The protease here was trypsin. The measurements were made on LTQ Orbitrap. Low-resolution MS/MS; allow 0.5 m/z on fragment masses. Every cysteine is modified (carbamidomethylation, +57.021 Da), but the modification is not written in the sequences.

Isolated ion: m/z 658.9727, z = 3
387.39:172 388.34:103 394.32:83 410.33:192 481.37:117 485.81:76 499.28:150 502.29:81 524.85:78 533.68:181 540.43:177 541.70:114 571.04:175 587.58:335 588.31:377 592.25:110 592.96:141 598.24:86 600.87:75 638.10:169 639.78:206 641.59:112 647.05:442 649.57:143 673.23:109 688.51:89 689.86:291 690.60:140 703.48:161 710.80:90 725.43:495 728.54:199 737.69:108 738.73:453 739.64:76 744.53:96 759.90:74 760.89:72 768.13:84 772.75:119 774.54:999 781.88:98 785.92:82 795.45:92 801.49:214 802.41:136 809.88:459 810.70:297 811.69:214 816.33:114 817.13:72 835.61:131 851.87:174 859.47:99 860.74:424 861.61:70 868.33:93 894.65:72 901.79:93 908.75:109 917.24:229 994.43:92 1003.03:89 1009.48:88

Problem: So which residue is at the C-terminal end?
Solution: Arginine [R].

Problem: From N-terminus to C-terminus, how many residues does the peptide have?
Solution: Length: 19 residues.

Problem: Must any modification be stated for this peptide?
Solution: Reportable modification: yes; phosphorylation on S8 and phosphorylation on S11.

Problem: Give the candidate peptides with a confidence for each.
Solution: AALTAAAS(ph)GRS(ph)GGLEDLVR 99%

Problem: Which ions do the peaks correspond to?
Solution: 387.39 [y_3]; 502.29 [y_4]; 744.53 [y_6]; 801.49 [y_7]; 703.48 [y_12(2+)]; 738.73 [y_13(2+)]; 774.54 [y_14(2+)]; 809.88 [y_15(2+)]; 860.74 [y_16(2+)]; 917.24 [y_17(2+)]; 499.28 [b_6]; 587.58 [b_12(2+)]; 725.43 [y_14-H3PO4(2+)]; 410.33 [b_5-H2O]; 481.37 [b_6-H2O]; 688.51 [b_15-H3PO4(2+)]

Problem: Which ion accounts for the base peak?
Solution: What appears at m/z 774.54 is y_14(2+), namely the last 14 residues (AASGRSGGLEDLVR), charge 2+.